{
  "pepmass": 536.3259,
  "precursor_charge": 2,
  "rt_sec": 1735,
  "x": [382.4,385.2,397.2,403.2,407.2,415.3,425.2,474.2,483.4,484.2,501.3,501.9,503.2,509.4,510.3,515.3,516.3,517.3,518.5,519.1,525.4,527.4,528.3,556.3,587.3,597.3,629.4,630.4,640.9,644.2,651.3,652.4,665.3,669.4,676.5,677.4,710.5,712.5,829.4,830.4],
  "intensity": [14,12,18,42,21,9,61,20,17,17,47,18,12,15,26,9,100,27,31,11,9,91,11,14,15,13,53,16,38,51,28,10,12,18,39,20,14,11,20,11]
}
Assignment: ELSLIIQQK
Probability: 98%
PTMs: none; Formula: C48H86N12O15; Theoretical neutral mass: 1070.6336 Da; Explained intensity: 49%; Bonds covered: 4 of 8; Neutral mass: 1070.637 Da
Annotated peaks:
403.2 → y3
415.3 → y7++ or a4
425.2 → b4-H2O
516.3 → y4
517.3 → y4 isotope
527.4 → parent-H2O++
556.3 → b5
629.4 → y5
630.4 → y5 isotope
651.3 → b6-H2O
652.4 → b6-H2O isotope
669.4 → b6
829.4 → y7
830.4 → y7 isotope

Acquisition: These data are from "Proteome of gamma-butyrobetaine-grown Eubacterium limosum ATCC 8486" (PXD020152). This one is from Eubacterium limosum. Digest: trypsin. The spectra were recorded on Orbitrap Fusion. MS2 resolution: low (0.5 m/z tolerance).